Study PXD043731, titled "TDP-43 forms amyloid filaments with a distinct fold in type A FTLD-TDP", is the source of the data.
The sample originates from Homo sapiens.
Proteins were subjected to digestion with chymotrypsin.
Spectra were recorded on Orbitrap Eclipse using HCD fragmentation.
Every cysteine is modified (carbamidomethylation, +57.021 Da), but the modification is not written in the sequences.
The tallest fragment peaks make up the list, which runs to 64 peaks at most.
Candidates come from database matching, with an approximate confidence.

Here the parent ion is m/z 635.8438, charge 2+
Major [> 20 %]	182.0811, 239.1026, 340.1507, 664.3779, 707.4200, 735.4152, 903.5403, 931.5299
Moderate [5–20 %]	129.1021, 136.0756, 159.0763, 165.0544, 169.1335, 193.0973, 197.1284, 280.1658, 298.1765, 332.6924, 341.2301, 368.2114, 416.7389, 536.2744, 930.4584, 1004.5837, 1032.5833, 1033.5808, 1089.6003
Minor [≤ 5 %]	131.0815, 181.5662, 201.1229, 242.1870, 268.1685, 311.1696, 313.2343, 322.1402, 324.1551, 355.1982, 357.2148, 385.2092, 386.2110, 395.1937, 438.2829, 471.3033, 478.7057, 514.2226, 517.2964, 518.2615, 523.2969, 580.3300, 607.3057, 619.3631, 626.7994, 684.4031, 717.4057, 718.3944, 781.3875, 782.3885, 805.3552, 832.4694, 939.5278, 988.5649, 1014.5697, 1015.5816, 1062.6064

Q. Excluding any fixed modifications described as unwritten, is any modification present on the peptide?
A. Nope.

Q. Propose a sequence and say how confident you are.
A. RIAPPEAPVTGY, probability 99%

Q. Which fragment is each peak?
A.
y1: 182.0811
y2: 239.1026
y3: 340.1507
y5: 536.2744
y6: 607.3057
y9: 930.4584
b3: 341.2301
b4: 438.2829
b6: 664.3779
b6²⁺: 332.6924
b7: 735.4152
b7²⁺: 368.2114
b8: 832.4694
b8²⁺: 416.7389
b9: 931.5299
b10: 1032.5833
b11: 1089.6003
y3-H2O: 322.1402
y5-H2O: 518.2615
b7-H2O: 717.4057
b7-NH3: 718.3944
b10-H2O: 1014.5697
a3: 313.2343
a7: 707.4200
a9: 903.5403
a10: 1004.5837
internal TG-CO: 131.0815
internal TG: 159.0763
internal PV-CO: 169.1335
internal PV: 197.1284
internal VT: 201.1229
internal PVT-H2O: 280.1658
internal PVT: 298.1765
internal PPE: 324.1551
internal PVTG: 355.1982
internal APPE: 395.1937
immonium Y: 136.0756
b10-H2O iso1: 1015.5816
b10 iso1: 1033.5808

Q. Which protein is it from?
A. Poly [ADP-ribose] polymerase 1 (PARP1, P09874), residues 878 to 889.

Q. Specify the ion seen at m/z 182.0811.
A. m/z 182.0811: y1, the last residue (Y), charge 1+.

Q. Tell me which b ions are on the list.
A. b3, b4, b6, b7, b8, b9, b10 and b11.

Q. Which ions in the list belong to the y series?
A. y1, y2, y3, y5, y6 and y9.